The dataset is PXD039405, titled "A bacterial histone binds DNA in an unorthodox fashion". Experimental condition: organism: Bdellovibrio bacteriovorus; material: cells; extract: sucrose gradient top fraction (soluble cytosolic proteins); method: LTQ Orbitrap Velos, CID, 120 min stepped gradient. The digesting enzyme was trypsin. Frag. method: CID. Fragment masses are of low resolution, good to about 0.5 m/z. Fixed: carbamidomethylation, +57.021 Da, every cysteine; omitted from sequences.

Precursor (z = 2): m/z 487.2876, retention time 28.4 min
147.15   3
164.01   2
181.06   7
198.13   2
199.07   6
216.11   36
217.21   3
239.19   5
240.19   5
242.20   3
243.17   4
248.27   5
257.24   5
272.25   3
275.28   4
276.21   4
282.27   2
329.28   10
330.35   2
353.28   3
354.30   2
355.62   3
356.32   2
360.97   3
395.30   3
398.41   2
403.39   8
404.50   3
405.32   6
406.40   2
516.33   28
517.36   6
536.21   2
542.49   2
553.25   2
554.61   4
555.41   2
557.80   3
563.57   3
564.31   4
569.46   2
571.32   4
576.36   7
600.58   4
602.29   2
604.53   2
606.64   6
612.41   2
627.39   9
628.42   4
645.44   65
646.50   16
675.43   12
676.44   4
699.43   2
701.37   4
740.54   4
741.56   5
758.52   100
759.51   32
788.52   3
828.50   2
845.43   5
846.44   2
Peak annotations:
y6 758.52
y5 645.44
b2 216.11
y6 M+1 759.51
y4 516.33
y5 M+1 646.50
b3 329.28
y5-H2O 627.39
y3 403.39
y4 M+1 517.36
b2-NH3 199.07
y2-H2O 257.24
y6-NH3 741.56
b5 571.32
y2 275.28
y6-H2O 740.54
y1 147.15
b6 699.43
b5-H2O 553.25
b2-H2O 198.13
Assignment: SQIEIQKK
Confidence: 0.99
Lower-ranked matches: none
Modified residues: none
Elemental formula: C42H76N12O14
Bond coverage: 6 of 7
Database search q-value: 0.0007
Neutral mass: 972.561 Da